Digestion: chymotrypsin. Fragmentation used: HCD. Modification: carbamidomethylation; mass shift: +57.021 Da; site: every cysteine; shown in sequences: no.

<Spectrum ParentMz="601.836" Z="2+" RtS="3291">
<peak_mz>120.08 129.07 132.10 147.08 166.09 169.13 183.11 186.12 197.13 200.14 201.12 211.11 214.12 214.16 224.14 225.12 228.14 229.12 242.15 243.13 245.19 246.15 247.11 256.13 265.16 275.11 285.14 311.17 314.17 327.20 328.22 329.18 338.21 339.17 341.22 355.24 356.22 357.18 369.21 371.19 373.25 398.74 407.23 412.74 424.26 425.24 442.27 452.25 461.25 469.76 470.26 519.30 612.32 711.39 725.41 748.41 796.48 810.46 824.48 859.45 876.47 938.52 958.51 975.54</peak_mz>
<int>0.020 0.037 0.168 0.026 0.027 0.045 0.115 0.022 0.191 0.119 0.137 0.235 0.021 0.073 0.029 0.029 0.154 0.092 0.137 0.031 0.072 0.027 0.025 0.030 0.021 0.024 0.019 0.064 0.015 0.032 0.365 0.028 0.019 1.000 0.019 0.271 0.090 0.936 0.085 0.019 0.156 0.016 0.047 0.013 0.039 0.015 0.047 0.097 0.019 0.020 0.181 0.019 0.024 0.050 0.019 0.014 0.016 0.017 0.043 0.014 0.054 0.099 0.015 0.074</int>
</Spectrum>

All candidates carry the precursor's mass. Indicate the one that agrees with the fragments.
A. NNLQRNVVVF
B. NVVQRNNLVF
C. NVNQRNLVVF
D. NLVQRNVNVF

NLVQRNVNVF, candidate D. Per candidate, the matched b and y ions number 5 for A, 7 for B, 7 for C and 13 for D.

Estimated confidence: 99%
Matched peaks: 120.08 = Imm-F, 166.09 = y1, 200.14 = a2, 211.11 = b2-NH3, 228.14 = b2, 265.16 = y2, 327.20 = b3, 412.74 = b7^2+, 461.25 = b8-NH3^2+, 469.76 = b8^2+, 519.30 = b9^2+, 725.41 = b6, 748.41 = y6, 796.48 = a7, 824.48 = b7, 859.45 = y7-NH3, 876.47 = y7, 938.52 = b8, 958.51 = y8-NH3, 975.54 = y8